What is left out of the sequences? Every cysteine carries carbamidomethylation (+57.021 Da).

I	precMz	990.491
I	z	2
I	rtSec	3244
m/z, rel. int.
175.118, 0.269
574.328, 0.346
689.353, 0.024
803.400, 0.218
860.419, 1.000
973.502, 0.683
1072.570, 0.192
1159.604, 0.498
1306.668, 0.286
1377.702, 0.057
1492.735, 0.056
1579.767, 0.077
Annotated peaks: 175.118 y1 | 574.328 y6 | 689.353 y7 | 803.400 y9 | 860.419 y10 | 973.502 y11 | 1072.570 y12 | 1159.604 y13 | 1306.668 y14 | 1377.702 y15 | 1492.735 y16 | 1579.767 y17
Proposed peptides:
* AISESDAFSVIGGGDSAAAVR: 99%
Modified residues: none | Molecular formula: C83H134N24O32 | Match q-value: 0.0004

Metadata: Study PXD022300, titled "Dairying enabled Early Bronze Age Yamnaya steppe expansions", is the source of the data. Sample details: organism: Homo sapiens; material: dental calculus (ancient). Digest: trypsin. The experiment used Q Exactive HF as its mass spectrometer.